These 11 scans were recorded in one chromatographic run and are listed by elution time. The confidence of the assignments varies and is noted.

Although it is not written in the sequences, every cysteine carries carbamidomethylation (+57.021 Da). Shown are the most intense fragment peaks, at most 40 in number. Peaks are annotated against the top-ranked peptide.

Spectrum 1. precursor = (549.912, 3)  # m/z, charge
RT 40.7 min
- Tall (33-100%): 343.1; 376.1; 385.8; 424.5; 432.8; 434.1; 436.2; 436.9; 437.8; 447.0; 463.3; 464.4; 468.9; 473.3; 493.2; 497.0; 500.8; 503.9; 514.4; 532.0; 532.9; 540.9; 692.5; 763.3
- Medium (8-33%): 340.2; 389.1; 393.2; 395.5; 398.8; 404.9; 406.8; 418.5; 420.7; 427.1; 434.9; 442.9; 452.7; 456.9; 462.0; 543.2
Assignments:
* 376.1 = y3 +NSR
* 463.3 = y4 +S
* 692.5 = y6 +ND
* 763.3 = y7 +A
* 343.1 = b3 +NNN
Best candidate: NNNNNNSIANDSNSR 0.90
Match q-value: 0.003

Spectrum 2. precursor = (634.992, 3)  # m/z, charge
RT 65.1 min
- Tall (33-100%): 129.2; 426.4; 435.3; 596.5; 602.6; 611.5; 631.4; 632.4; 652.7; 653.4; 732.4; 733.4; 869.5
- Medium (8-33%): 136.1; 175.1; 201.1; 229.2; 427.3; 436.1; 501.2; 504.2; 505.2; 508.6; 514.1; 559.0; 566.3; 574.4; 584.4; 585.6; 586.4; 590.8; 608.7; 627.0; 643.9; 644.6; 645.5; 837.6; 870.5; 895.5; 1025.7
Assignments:
* 175.1 = y1 +R
* 574.4 = y5
* 631.4 = y6 +G
* 732.4 = y7 +T
* 869.5 = y8 +H
* 435.3 = y8²⁺
* 1025.7 = y10 +GV
* 611.5 = y12²⁺ +PV
* 559.0 = y16³⁺
* 895.5 = y17²⁺ +D
* 229.2 = b2 +LD
* 501.2 = b5 +GSK
* 584.4 = b6-H3PO4
* 201.1 = a2
* 602.6 = parent-H3PO4³⁺
* 632.4 = y6 iso1
* 733.4 = y7 iso1
* 870.5 = y8 iso1
Best candidate: LDGSKT[Phospho]PVGVHTGSALQR 0.90 / LDGS[Phospho]KTPVGVHTGSALQR 0.10
Localization is not certain.

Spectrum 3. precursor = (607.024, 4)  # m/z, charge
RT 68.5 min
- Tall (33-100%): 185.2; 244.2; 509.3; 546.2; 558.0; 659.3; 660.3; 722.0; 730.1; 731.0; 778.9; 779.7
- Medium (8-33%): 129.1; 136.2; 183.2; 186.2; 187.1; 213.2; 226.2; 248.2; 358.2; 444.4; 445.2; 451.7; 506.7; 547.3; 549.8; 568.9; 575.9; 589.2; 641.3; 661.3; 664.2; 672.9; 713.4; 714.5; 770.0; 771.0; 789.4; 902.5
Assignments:
* 244.2 = y2 +PK
* 445.2 = y4 +SN
* 546.2 = y5 +T
* 659.3 = y6 +L
* 549.8 = y10²⁺
* 664.2 = b11²⁺
* 722.0 = b12²⁺ +D
* 778.9 = b13²⁺ +N
* 129.1 = y1-H2O
* 641.3 = y6-H2O
* 672.9 = b12-H3PO4²⁺
* 730.1 = b13-H3PO4²⁺
* 770.0 = b13-H2O²⁺
* 226.2 = b2-NH3 or y2-H2O
* 358.2 = y3 or b3
* 547.3 = y5 iso1
* 660.3 = y6 iso1
Best candidate: KNDDS[Phospho]ADERESDNPILTSNPK 0.75 / KNDDSADERES[Phospho]DNPILTSNPK 0.15
Localization is not certain.

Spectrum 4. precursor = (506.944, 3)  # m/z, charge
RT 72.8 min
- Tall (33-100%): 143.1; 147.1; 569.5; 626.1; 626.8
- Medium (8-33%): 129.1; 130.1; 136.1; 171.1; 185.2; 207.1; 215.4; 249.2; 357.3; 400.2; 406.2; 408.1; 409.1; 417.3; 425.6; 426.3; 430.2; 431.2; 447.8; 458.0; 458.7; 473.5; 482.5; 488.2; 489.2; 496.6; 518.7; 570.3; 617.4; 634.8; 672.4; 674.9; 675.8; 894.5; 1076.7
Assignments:
* 147.1 = y1 +K
* 357.3 = y3 +PI
* 674.9 = y12²⁺
* 171.1 = b2 +AV
* 129.1 = y1-H2O
* 426.3 = y4-H3PO4
* 518.7 = y10-H3PO4²⁺
* 569.5 = y11-H3PO4²⁺
* 626.1 = y12-H3PO4²⁺
* 143.1 = a2
Best candidate: AVITNRPGSVS[Phospho]PIK 0.80 / AVITNRPGS[Phospho]VSPIK 0.15
Localization is not certain.

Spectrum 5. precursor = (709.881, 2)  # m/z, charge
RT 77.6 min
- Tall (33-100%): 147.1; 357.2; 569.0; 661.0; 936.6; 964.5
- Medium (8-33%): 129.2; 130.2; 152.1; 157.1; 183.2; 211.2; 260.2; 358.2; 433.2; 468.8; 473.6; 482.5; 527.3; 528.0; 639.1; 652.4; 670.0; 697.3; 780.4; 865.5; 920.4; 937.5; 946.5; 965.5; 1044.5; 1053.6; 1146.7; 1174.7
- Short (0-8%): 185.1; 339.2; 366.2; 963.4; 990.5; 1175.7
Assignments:
* 147.1 = y1 +K
* 260.2 = y2 +L
* 357.2 = y3 +P
* 1053.6 = y9
* 527.3 = y9²⁺
* 185.1 = b2 +AL
* 366.2 = b3 +T[Phospho]
* 963.4 = b8
* 129.2 = y1-H2O
* 339.2 = y3-H2O
* 569.0 = y10-H3PO4²⁺
* 865.5 = b8-H3PO4
* 946.5 = b8-NH3
* 433.2 = b8-H3PO4²⁺
* 964.5 = b9-H3PO4
* 1044.5 = b9-H2O
* 1174.7 = b11-H3PO4
* 157.1 = a2
* 661.0 = parent-H3PO4²⁺
* 358.2 = y3 iso1
* 965.5 = b9-H3PO4 iso1
* 1175.7 = b11-H3PO4 iso1
Best candidate: ALT[Phospho]PERNTVPLK 0.99
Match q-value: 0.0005

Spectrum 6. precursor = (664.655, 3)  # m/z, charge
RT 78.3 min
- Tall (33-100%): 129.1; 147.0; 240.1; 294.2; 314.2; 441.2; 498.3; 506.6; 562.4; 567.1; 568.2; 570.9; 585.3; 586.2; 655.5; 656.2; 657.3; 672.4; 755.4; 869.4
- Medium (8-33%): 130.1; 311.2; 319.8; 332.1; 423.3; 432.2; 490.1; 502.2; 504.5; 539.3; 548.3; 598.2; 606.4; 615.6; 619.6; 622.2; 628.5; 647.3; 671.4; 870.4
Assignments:
* 147.0 = y1 +K
* 294.2 = y2 +F
* 441.2 = y3 +F
* 585.3 = y5 +SG
* 656.2 = y6 +A
* 755.4 = y7 +V
* 869.4 = y8 +N
* 622.2 = y16³⁺
* 562.4 = b9²⁺
* 567.1 = b15³⁺
* 129.1 = y1-H2O
* 423.3 = y3-H2O
* 655.5 = b12-H3PO4²⁺
* 498.3 = y4 or b8²⁺
* 619.6 = b10²⁺ or b11-H3PO4²⁺
* 870.4 = y8 iso1
Best candidate: KRSDVS[Phospho]QNQNVASGFFK 0.80 / KRS[Phospho]DVSQNQNVASGFFK 0.15
Localization is not certain.

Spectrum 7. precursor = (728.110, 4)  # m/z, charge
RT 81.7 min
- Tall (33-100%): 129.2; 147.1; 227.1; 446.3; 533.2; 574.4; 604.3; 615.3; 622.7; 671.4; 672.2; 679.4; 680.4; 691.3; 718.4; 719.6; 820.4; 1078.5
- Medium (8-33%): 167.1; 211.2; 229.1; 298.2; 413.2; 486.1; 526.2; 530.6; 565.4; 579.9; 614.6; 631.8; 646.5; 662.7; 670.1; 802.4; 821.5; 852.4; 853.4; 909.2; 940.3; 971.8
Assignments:
* 446.3 = y4
* 533.2 = y5 +S
* 604.3 = y6 +A
* 691.3 = y7 +S
* 820.4 = y8 +E
* 129.2 = b2²⁺ +KQ
* 802.4 = y8-H2O
* 670.1 = b14-H3PO4²⁺
* 940.3 = b19-H3PO4²⁺
* 229.1 = a2
* 486.1 = b10-H3PO4²⁺ or y14-H2O³⁺
* 821.5 = y8 iso1
Best candidate: KQTATSIGNS[Phospho]PVTAKPEDAIESASPSSR 0.45 / KQTATS[Phospho]IGNSPVTAKPEDAIESASPSSR 0.20 / KQT[Phospho]ATSIGNSPVTAKPEDAIESASPSSR 0.10 / KQTAT[Phospho]SIGNSPVTAKPEDAIESASPSSR 0.05
Localization is not certain.

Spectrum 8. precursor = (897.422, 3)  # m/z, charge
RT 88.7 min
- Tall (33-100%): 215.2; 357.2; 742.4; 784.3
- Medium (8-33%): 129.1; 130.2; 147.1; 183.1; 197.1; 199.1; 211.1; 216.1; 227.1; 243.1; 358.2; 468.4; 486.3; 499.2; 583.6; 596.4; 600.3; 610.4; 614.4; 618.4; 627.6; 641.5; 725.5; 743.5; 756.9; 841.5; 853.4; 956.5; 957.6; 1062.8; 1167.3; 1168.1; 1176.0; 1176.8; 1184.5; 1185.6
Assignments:
* 147.1 = y1 +K
* 357.2 = y3 +PI
* 486.3 = y4 +E
* 614.4 = y5 +K
* 742.4 = y6 +Q
* 841.5 = y7 +V
* 956.5 = y8 +D
* 641.5 = y16³⁺
* 1176.0 = y19²⁺ +EYH
* 243.1 = b2 +EL
* 129.1 = y1-H2O
* 468.4 = y4-H2O
* 596.4 = y5-H2O
* 618.4 = y11-H3PO4²⁺
* 1062.8 = y18-H3PO4²⁺
* 215.2 = a2
* 784.3 = y19³⁺ or y20-H3PO4³⁺
* 358.2 = y3 iso1
* 743.5 = y6 iso1
* 957.6 = y8 iso1
Best candidate: ELPEYHTEENDS[Phospho]PIDVQKEPIK 0.90 / ELPEYHT[Phospho]EENDSPIDVQKEPIK 0.05
Localization is not certain.

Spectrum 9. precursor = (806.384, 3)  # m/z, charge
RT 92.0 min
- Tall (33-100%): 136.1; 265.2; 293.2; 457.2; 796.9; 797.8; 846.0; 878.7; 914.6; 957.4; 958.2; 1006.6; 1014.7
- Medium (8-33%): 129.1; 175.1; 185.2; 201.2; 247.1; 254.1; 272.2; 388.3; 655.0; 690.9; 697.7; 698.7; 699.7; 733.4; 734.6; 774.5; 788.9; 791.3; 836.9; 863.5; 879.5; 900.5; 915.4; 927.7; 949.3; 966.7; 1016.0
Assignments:
* 175.1 = y1 +R
* 272.2 = y2 +P
* 900.5 = y8
* 655.0 = y11²⁺ +HRD
* 846.0 = y15²⁺
* 927.7 = y16²⁺ +Y
* 1006.6 = y18²⁺ +SA
* 293.2 = b2 +EY
* 247.1 = b4²⁺ +LS
* 254.1 = y2-H2O
* 878.7 = y16-H3PO4²⁺
* 957.4 = y18-H3PO4²⁺
* 388.3 = b3-H2O
* 265.2 = a2
* 796.9 = y15-H3PO4²⁺ or y14²⁺
* 136.1 = immonium Y
Best candidate: EYLSAYPTLAHRDSSSSLS[Phospho]PR 0.50 / EYLSAYPTLAHRDS[Phospho]SSSLSPR 0.25 / EYLSAYPTLAHRDSSSS[Phospho]LSPR 0.10 / EYLSAYPTLAHRDSSS[Phospho]SLSPR 0.10
Localization is not certain.

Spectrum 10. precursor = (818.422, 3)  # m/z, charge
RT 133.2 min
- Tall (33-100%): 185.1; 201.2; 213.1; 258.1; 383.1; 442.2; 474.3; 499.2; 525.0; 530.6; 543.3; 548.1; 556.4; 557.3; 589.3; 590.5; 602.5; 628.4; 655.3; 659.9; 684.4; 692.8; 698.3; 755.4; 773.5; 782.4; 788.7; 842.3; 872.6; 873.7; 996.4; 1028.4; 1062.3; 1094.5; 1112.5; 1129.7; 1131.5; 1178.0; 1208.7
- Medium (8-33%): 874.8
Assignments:
* 474.3 = y4
* 589.3 = y5 +D
* 773.5 = y7 +AI
* 872.6 = y8 +V
* 258.1 = b2 +RT
* 782.4 = b6
* 1112.5 = b9 +ENS
* 556.4 = b5-H3PO4
* 684.4 = b6-H3PO4
* 628.4 = b11-H3PO4²⁺
* 873.7 = y8 iso1
Best candidate: RTQS[Phospho]TQENSLQEVVAIDTLLK 0.55 / RTQST[Phospho]QENSLQEVVAIDTLLK 0.20 / RT[Phospho]QSTQENSLQEVVAIDTLLK 0.10
Localization is not certain.

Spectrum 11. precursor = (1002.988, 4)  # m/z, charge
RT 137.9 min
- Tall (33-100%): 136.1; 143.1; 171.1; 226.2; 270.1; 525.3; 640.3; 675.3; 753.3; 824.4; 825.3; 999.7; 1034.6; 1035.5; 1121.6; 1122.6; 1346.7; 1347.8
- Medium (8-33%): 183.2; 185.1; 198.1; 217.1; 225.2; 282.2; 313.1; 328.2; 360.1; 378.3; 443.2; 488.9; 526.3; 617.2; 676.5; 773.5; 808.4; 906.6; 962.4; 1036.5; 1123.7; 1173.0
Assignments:
* 378.3 = y4
* 525.3 = y5 +F
* 640.3 = y6 +D
* 753.3 = y7 +I
* 824.4 = y8 +A
* 1034.6 = y10 +PI
* 1121.6 = y11 +S
* 1346.7 = y13 +PQ
* 171.1 = b2 +AV
* 270.1 = b3 +V
* 217.1 = y2-NH3
* 360.1 = y4-H2O
* 143.1 = a2
* 136.1 = immonium Y
* 1035.5 = y10 iso1
* 1122.6 = y11 iso1
* 1347.8 = y13 iso1
Best candidate: AVVIDDPPLRQT[Phospho]PEPFDEQSAYNPQSPIAIDFGSSK 0.60 / AVVIDDPPLRQTPEPFDEQS[Phospho]AYNPQSPIAIDFGSSK 0.15 / AVVIDDPPLRQTPEPFDEQSAY[Phospho]NPQSPIAIDFGSSK 0.05
Localization is not certain.

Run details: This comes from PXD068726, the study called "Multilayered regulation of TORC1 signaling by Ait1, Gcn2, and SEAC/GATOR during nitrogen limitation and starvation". Organism(s): Saccharomyces cerevisiae. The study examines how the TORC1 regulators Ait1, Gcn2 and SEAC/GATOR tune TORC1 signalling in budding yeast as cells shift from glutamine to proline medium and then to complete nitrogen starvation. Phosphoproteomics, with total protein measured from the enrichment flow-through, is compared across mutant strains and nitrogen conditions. Digestion of the proteins employed trypsin. Spectrometer: Orbitrap Fusion Lumos. Fragment m/z values are accurate only to about 0.5.